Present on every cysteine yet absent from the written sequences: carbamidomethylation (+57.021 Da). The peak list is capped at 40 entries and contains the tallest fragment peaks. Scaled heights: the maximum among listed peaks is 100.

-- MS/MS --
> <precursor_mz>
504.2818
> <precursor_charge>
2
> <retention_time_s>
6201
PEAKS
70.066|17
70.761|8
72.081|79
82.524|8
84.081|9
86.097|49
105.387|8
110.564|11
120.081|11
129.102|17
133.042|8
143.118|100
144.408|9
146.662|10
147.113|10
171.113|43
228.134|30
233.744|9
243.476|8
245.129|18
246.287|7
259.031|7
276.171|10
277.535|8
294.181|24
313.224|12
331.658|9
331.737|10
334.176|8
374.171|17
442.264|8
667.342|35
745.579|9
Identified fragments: {"y1": 147.113, "y2": 294.181, "y5": 667.342, "y5²⁺": 334.176, "b2": 171.113, "b3": 228.134, "y1-H2O": 129.102, "y2-H2O": 276.171, "a2": 143.118, "PF internal": 245.129, "PFE internal": 374.171, "imm. P": 70.066, "imm. V": 72.081, "imm. K-NH3": 84.081, "imm. L/I": 86.097, "imm. F": 120.081}
Peptide call: AVGIPFEFK (0.99)
Mods: none; Calculated monoisotopic mass: 1006.5488 Da; Precursor error: +0.3 ppm; Matched intensity: 76%; Bonds covered: 5 of 8; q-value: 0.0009; Stretches of unproven order: A1-V2, P5-E7

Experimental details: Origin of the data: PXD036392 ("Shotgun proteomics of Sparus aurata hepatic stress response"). The sample was prepared from Sparus aurata. Enzyme used for proteolysis: trypsin. The instrument used was Q Exactive.